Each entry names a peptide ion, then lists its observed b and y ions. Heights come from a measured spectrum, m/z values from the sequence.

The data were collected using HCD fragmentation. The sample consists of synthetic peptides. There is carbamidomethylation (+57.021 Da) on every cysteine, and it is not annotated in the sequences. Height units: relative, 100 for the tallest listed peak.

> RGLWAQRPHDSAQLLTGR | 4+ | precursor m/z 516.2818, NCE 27
175.119/4 y1
223.640/7 y4(2+)
232.140/9 y2
280.182/4 y5(2+)
333.188/61 y3
344.211/4 y6(2+)
368.205/1 b9(3+)
406.548/19 b10(3+)
434.749/3 b7(2+)
435.558/39 b11(3+)
446.272/84 y4
459.237/24 b12(3+)
501.924/100 b13(3+)
539.618/21 b14(3+)
551.805/11 b9(2+)
559.356/63 y5
577.313/3 b15(3+)
609.318/16 b10(2+)
610.996/1 b16(3+)
652.834/13 b11(2+)
687.415/17 y6
688.353/68 b12(2+)
752.382/100 b13(2+)
758.452/4 y7
808.924/36 b14(2+)
845.484/3 y8

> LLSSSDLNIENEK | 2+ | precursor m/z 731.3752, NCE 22
147.113/3 y1
227.175/47 b2
276.155/3 y2
314.207/14 b3
390.198/10 y3
401.239/2 b4
488.271/2 b5
519.241/16 y4
531.259/2 y9(2+)
574.775/1 y10(2+)
603.298/7 b6
618.291/29 y11(2+)
632.325/7 y5
674.833/13 y12(2+)
716.383/4 b7
746.368/16 y6
830.425/2 b8
859.452/10 y7
943.509/5 b9
974.479/14 y8
1061.511/17 y9
1072.552/3 b10
1148.543/20 y10
1235.575/100 y11
1315.638/2 b12
1348.659/3 y12

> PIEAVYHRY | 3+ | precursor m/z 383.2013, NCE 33
182.081/33 y1
211.144/19 b2
238.124/14 y3(2+)
319.656/17 y4(2+)
338.182/28 y2
340.187/23 b3
369.190/8 y5(2+)
404.709/7 y6(2+)
411.224/27 b4
475.241/84 y3
638.305/100 y4
737.373/29 y5
808.410/44 y6
937.453/24 y7